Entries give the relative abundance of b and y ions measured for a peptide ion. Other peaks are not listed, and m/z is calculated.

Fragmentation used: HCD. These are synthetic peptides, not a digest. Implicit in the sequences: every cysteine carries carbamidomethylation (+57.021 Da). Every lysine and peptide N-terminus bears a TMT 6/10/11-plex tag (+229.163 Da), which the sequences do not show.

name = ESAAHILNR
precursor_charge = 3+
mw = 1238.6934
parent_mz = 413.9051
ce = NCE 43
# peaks
175.119|41.0 (y_1)
289.162|11.0 (y_2)
326.698|5.0 (y_5++)
359.213|32.0 (b_1)
363.193|3.0 (b_5++)
402.246|49.0 (y_3)
446.245|76.0 (b_2)
515.330|46.0 (y_4)
517.282|100.0 (b_3)
588.319|67.0 (b_4)
652.389|6.0 (y_5)
723.426|3.0 (y_6)
725.378|2.0 (b_5)
881.495|2.0 (y_8)

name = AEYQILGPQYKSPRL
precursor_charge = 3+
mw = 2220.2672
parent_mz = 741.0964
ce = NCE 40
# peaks
301.207|25.0 (b_1)
385.256|12.0 (y_3)
415.276|1.0 (y_5++)
430.250|59.0 (b_2)
472.288|10.0 (y_4)
496.808|2.0 (y_6++)
593.313|48.0 (b_3)
609.364|13.0 (y_8++)
637.875|20.0 (y_9++)
694.417|11.0 (y_10++)
721.372|100.0 (b_4)
750.959|3.0 (y_11++)
814.988|2.0 (y_12++)
829.546|4.0 (y_5)
834.456|36.0 (b_5)
875.501|3.0 (b_11++)
896.520|3.0 (y_13++)
947.540|14.0 (b_6)
961.041|2.0 (y_14++)
967.543|2.0 (b_13++)
992.609|4.0 (y_6)
1004.561|10.0 (b_7)
1045.594|2.0 (b_14++)
1101.614|2.0 (b_8)
1120.668|5.0 (y_7)
1217.720|10.0 (y_8)
1229.673|3.0 (b_9)
1274.742|27.0 (y_9)
1387.826|13.0 (y_10)
1500.910|3.0 (y_11)
1628.969|2.0 (y_12)

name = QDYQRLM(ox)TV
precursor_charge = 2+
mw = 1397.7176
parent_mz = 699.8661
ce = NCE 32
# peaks
219.134|22.2 (y_2)
358.229|22.2 (b_1)
460.743|33.3 (b_5++)
473.256|100.0 (b_2)
517.285|11.1 (b_6++)
590.803|22.2 (b_7++)
636.319|22.2 (b_3)
641.327|11.1 (b_8++)
764.378|11.1 (b_4)
926.476|22.2 (y_7)
1180.598|11.1 (b_7)

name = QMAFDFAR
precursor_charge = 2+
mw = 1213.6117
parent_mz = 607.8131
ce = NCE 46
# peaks
175.119|100.0 (y_1)
246.156|10.0 (y_2)
358.229|70.0 (b_1)
393.224|68.0 (y_3)
489.269|45.0 (b_2)
508.251|5.0 (y_4)
560.306|41.0 (b_3)
655.320|3.0 (y_5)
707.375|9.0 (b_4)
726.357|5.0 (y_6)
822.402|38.0 (b_5)
857.397|4.0 (y_7)
969.470|1.0 (b_6)
1040.507|1.0 (b_7)

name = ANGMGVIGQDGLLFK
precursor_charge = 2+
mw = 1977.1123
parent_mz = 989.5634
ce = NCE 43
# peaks
301.207|42.0 (b_1)
376.276|100.0 (y_1)
415.250|35.0 (b_2)
472.272|51.0 (b_3)
523.344|53.0 (y_2)
603.312|42.0 (b_4)
636.428|24.0 (y_3)
660.334|95.0 (b_5)
749.512|4.0 (y_4)
759.402|66.0 (b_6)
806.534|21.0 (y_5)
872.486|19.0 (b_7)
921.561|6.0 (y_6)
929.508|11.0 (b_8)
1106.641|5.0 (y_8)
1172.593|9.0 (b_10)
1229.615|6.0 (b_11)

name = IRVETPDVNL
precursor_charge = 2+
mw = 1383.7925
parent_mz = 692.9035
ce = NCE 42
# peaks
132.102|2.0 (y_1)
246.145|4.0 (y_2)
343.254|3.0 (b_1)
414.761|5.0 (b_5++)
463.287|2.0 (b_6++)
499.355|2.0 (b_2)
520.801|100.0 (b_7++)
570.335|5.0 (b_8++)
627.356|5.0 (b_9++)
727.466|5.0 (b_4)
828.514|2.0 (b_5)
1040.594|20.0 (b_7)

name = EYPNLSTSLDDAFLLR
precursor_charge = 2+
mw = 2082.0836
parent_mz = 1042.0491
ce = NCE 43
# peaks
175.119|41.0 (y_1)
288.203|7.0 (y_2)
359.213|100.0 (b_1)
401.287|6.0 (y_3)
522.276|37.0 (b_2)
619.393|69.0 (y_5)
733.372|22.0 (b_4)
734.420|42.0 (y_6)
846.456|9.0 (b_5)
849.446|5.0 (y_7)
933.488|6.0 (b_6)
1049.563|7.0 (y_9)
1150.610|5.0 (y_10)
1237.642|6.0 (y_11)
1350.726|5.0 (y_12)
1464.706|6.0 (b_11)
1561.822|9.0 (y_14)

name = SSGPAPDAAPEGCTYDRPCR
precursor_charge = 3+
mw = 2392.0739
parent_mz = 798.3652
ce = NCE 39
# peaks
175.119|18.0 (y_1)
294.655|85.0 (y_4++)
317.202|18.0 (b_1)
404.234|17.0 (b_2)
432.202|47.0 (y_3)
461.256|39.0 (b_3)
484.224|3.0 (y_7++)
558.308|7.0 (b_4)
588.303|28.0 (y_4)
592.750|26.0 (y_9++)
629.346|100.0 (b_5)
705.798|30.0 (y_11++)
741.317|5.0 (y_12++)
776.835|66.0 (y_13++)
841.425|70.0 (b_7)
882.875|11.0 (y_15++)
912.462|24.0 (b_8)
966.920|5.0 (y_17++)
967.441|9.0 (y_7)
981.447|4.0 (b_17++)
983.500|26.0 (b_9)
995.431|5.0 (y_18++)
1038.947|8.0 (y_19++)
1209.595|3.0 (b_11)

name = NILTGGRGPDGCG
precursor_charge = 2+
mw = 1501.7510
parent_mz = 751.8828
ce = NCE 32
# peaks
236.070|1.0 (y_2)
344.213|12.0 (b_1)
457.297|14.0 (b_2)
471.290|6.0 (b_7++)
499.801|2.0 (b_8++)
505.171|2.0 (y_5)
562.193|6.0 (y_6)
570.381|10.0 (b_3)
605.841|100.0 (b_10++)
634.351|1.0 (b_11++)
671.429|4.0 (b_4)
714.367|4.0 (b_12++)
728.450|2.0 (b_5)
785.472|1.0 (b_6)
832.337|4.0 (y_9)
933.384|7.0 (y_10)
941.573|2.0 (b_7)
1046.468|9.0 (y_11)
1159.552|4.0 (y_12)

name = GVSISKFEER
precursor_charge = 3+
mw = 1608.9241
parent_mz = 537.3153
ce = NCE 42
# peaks
175.119|100.0 (y_1)
287.192|23.0 (b_1)
304.162|81.0 (y_2)
386.260|27.0 (b_2)
433.204|5.0 (y_3)
469.269|3.0 (y_5++)
473.292|51.0 (b_3)
512.785|6.0 (y_6++)
515.837|48.0 (b_6++)
569.327|4.0 (y_7++)
580.273|9.0 (y_4)
586.376|17.0 (b_4)
589.371|20.0 (b_7++)
612.843|12.0 (y_8++)
653.892|36.0 (b_8++)
662.377|7.0 (y_9++)
673.408|9.0 (b_5)
718.414|26.0 (b_9++)
1024.562|6.0 (y_6)
1224.679|5.0 (y_8)